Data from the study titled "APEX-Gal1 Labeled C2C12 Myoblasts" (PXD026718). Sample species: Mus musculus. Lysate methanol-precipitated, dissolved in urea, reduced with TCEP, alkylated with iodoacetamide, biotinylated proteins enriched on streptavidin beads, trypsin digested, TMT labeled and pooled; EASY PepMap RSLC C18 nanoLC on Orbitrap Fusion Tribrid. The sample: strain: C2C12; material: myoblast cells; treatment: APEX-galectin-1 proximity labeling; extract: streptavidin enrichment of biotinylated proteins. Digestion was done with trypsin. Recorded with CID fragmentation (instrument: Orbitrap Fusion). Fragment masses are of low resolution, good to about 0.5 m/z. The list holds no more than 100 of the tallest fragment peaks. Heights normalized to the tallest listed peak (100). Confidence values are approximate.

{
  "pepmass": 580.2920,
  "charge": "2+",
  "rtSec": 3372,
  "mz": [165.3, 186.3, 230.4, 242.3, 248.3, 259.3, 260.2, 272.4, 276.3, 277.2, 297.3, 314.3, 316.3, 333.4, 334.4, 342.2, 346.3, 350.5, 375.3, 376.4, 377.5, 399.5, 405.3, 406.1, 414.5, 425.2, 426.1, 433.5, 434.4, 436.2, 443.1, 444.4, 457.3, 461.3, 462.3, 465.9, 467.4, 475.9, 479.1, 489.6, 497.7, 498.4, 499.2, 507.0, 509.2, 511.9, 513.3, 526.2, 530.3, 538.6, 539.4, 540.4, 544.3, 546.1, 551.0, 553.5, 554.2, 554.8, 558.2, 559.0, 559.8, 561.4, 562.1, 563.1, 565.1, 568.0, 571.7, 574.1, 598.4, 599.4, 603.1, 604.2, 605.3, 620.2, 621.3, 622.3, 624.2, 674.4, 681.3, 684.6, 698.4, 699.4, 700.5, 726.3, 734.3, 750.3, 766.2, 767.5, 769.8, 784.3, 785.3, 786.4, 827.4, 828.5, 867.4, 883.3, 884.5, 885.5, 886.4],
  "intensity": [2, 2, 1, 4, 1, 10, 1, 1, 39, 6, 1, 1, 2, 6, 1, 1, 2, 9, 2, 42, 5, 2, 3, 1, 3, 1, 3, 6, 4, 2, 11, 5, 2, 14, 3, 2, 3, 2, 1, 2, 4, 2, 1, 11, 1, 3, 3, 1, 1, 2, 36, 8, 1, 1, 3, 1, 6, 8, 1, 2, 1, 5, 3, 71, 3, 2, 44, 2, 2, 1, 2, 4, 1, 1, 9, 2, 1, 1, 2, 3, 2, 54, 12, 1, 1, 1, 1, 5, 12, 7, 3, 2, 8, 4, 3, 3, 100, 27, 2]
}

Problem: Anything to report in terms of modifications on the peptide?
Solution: Yes. Modification(s): carbamidomethylation on C5 and a TMT 6/10/11-plex tag on K7.

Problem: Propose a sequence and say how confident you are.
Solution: FQGQC[+57.0215]YK[+229.1629]
P(correct): 99%

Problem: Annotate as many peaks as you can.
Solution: {"259.3": "b_2-NH3", "276.3": "b_2", "333.4": "b_3", "376.4": "y_1", "377.5": "y_1 13C", "443.1": "y_5(2+)", "444.4": "b_4-NH3", "461.3": "b_4", "462.3": "b_4 13C", "507.0": "y_6(2+)", "539.4": "y_2", "540.4": "y_2 13C", "571.7": "p-H2O(2+)", "604.2": "b_5-NH3", "605.3": "b_5-NH3 13C", "621.3": "b_5", "622.3": "b_5 13C", "699.4": "y_3", "700.5": "y_3 13C", "784.3": "b_6", "785.3": "b_6 13C", "827.4": "y_4", "828.5": "y_4 13C", "884.5": "y_5", "885.5": "y_5 13C"}

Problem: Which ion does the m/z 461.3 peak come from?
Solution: mz=461.3; ion=b_4; description=the first 4 residues (FQGQ), charge 1+